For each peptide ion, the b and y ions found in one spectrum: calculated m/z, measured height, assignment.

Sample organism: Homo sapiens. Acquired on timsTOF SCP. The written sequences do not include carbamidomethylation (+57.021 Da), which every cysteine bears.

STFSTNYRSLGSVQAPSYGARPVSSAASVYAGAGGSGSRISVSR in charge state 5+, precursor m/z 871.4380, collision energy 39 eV
336.155 50 b3
479.225 39 b8++
567.305 50 y12++
595.815 63 y13++
631.334 83 y14++
638.278 31 b6
651.310 63 b12++
712.866 26 y15++
764.873 81 b14++
801.341 67 b7
805.916 47 y17++
841.434 40 y18++
861.490 10 y8
920.469 100 y20++
957.442 40 b8
1005.544 9 y10
1062.046 52 y23++
1062.565 57 y11
1175.615 32 y25++

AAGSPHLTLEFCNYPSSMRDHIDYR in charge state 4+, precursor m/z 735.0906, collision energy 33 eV
338.182 100 y2
453.209 39 y3
489.256 37 b10++
521.247 45 b6
562.790 33 b11++
596.780 19 y9++
634.331 16 b7
640.296 39 y10++
642.806 48 b12++
688.822 99 y11++
703.352 41 y5
735.378 39 b8
770.354 19 y12++
781.359 28 b14++
818.379 20 y6
827.376 40 y13++
848.462 36 b9
907.391 39 y14++
977.505 8 b10
980.925 81 y15++
982.438 56 b18++
1045.446 21 y16++
1124.573 6 b11
1279.585 16 y10

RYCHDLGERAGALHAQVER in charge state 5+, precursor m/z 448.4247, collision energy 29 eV
304.162 17 y2
366.648 75 b5++
403.230 46 y3
480.202 68 b3
516.222 47 b8++
531.289 17 y4
594.272 53 b9++
602.326 100 y5
604.336 56 y11++
658.302 44 b11++
693.820 55 b12++
732.288 29 b5
739.385 38 y6